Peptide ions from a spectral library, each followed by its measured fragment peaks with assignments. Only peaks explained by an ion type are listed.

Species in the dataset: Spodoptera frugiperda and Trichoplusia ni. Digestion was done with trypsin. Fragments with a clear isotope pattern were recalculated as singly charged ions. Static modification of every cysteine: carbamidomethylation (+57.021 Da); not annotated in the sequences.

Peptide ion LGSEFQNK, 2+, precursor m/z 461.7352
120.081 4 Imm-F
129.103 16 y1-H2O
143.118 13 a2
147.113 7 y1
171.113 18 b2
261.155 22 y2
372.188 9 y3-NH3
389.215 9 y3
536.282 33 y4
665.329 9 y5
752.358 32 y6
791.374 12 y7-H2O
792.361 10 y7-NH3
809.380 100 y7
Match probability: 0.99

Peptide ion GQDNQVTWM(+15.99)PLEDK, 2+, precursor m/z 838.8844
129.102 2 y1-H2O
130.086 2 y1-NH3
147.112 4 y1
169.061 5 b2-NH3
186.088 15 b2
243.111 3 internal-NQ
262.141 15 y2
283.105 3 b3-H2O
284.090 3 b3-NH3
301.113 3 b3
340.187 4 internal-PLE
358.137 12 internal-QDN
373.171 12 y3-H2O
391.184 10 y3
398.132 6 b4-NH3
415.159 10 b4
455.216 14 internal-PLED
504.275 3 y4
526.190 13 b5-NH3
543.220 4 b5
583.311 5 y5-H2O
601.321 100 y5
684.359 20 y6-CH4SO
748.356 14 y6
934.439 13 y7
971.487 44 y8-CH4SO
1035.483 49 y8
1070.557 22 y9-CH4SO
1134.542 12 y9
1262.603 5 y10
1427.691 4 y12-CH4SO
Match probability: 0.99

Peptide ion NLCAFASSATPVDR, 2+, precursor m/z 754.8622
133.043 16 Imm-C(cam)
175.119 30 y1
200.140 40 a2
228.135 16 b2
379.144 13 internal-CAF
388.165 33 b3
486.267 32 y4
745.385 25 y7
832.412 70 y8
903.455 77 y9
1050.521 100 y10
1121.559 93 y11
1281.595 75 y12
Match probability: 0.99

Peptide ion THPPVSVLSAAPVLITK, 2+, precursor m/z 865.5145
129.102 2 y1-H2O
147.112 1 y1
197.129 2 internal-PV
239.114 16 b2
248.161 8 y2
294.182 2 internal-PPV
361.243 2 y3
474.323 2 y4
480.282 2 internal-PPVSV
670.450 7 y6
899.559 6 y9
989.550 2 b10
1012.622 2 y10
1060.559 3 b11
1198.751 3 y12
1394.858 5 y14
1491.918 100 y15
Match probability: 0.99